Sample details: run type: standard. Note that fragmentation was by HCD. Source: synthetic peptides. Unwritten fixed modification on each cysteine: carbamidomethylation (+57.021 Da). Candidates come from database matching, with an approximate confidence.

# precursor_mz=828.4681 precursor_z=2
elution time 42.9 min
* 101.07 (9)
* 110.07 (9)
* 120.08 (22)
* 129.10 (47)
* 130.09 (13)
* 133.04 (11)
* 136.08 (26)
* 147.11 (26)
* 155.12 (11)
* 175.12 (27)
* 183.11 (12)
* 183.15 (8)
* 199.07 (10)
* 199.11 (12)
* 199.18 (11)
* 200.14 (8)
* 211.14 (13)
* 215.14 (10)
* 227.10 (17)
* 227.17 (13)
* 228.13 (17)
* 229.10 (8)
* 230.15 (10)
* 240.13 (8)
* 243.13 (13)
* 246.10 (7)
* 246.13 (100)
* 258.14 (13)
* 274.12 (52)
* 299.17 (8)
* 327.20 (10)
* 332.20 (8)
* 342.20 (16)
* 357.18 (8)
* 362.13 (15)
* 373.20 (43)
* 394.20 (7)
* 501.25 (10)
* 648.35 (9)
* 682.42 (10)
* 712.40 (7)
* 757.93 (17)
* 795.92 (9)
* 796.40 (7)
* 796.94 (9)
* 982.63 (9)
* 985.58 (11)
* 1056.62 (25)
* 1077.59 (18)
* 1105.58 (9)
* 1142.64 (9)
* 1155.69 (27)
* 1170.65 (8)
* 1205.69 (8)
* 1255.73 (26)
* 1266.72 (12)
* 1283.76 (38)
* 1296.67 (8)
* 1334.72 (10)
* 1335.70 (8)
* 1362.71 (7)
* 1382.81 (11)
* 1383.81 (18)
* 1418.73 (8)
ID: CLVQVAFRPVLPEK - very strong, 99%
PTMs: only the fixed ones
Elemental formula: C76H126N20O19S
Calculated monoisotopic mass: 1654.9229 Da
Precursor mass error: -0.7 ppm
Explained intensity: 59%
Bond coverage: 9 of 13
Peak identities: y1+ = 147.11 | y3+ = 373.20 | y6+ = 682.42 | y8+ = 985.58 | y9+ = 1056.62 | y10+ = 1155.69 | y11+ = 1283.76 | y12+ = 1382.81 | b2+ = 274.12 | b4+ = 501.25 | b10+ = 1170.65 | y1-H2O+ = 129.10 | y1-NH3+ = 130.09 | y2-H2O+ = 258.14 | b11-NH3+ = 1266.72 | a1+ = 133.04 | a2+ = 246.13 | int LP-CO = 183.15 | int PE-CO = 199.11 | int VQ-CO = 200.14 | int LP = 211.14 | int PE = 227.10 | int VQ = 228.13 | int QVA = 299.17 | int VQV = 327.20 | immonium Q = 101.07 | immonium F = 120.08 | y12+ 13C = 1383.81